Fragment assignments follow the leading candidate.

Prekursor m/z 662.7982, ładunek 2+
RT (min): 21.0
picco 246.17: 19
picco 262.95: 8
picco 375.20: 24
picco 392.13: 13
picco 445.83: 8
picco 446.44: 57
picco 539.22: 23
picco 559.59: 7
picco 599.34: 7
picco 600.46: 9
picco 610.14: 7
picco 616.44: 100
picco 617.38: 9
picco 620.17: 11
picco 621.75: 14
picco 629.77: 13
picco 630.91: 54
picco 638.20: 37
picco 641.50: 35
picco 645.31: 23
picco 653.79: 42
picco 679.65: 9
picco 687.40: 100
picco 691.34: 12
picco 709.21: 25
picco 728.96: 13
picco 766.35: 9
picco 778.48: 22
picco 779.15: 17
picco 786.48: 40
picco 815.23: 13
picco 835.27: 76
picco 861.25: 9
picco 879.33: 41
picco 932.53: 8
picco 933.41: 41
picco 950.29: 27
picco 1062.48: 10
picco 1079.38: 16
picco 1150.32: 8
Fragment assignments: y2 +AR 246.17 | y3 +E 375.20 | y4 +A 446.44 | y6 +GL 616.44 | y7 +A 687.40 | y8 +V 786.48 | y9 +M(ox) 933.41 | y10 +E 1062.48 | b2 +M(ox)D 262.95 | b3 +E 392.13 | b4 +M(ox) 539.22 | b5 +V 638.20 | b6 +A 709.21 | b7 +G 766.35 | b8 +L 879.33 | b9 +A 950.29 | b10 +E 1079.38 | b11 +A 1150.32 | y6-NH3 599.34 | b5-H2O 620.17 | b6-H2O 691.34 | b9-H2O 932.53 | a5 610.14 | precursor-H2O++ 653.79 | y6 M+1 617.38
Suggested sequence: M(ox)DEM(ox)VAGLAEAR (confidence 99%)
Calculated mass: 1323.5799 Da
Error: +1.5 ppm
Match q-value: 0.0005
Protein: Phosphate acetyltransferase (pta, A0A136WB98)
Position in protein: 141-152
Species: Anaerotignum neopropionicum
Order taken from the database: M1-D2

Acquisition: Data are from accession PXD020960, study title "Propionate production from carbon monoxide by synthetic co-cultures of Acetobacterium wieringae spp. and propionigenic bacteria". Species listed for the study: Acetobacterium wieringae and Anaerotignum neopropionicum DSM 3847. Protease: trypsin. Instrument: LTQ Orbitrap (fragmentation by CID). Low-resolution MS/MS; allow 0.5 m/z on fragment masses.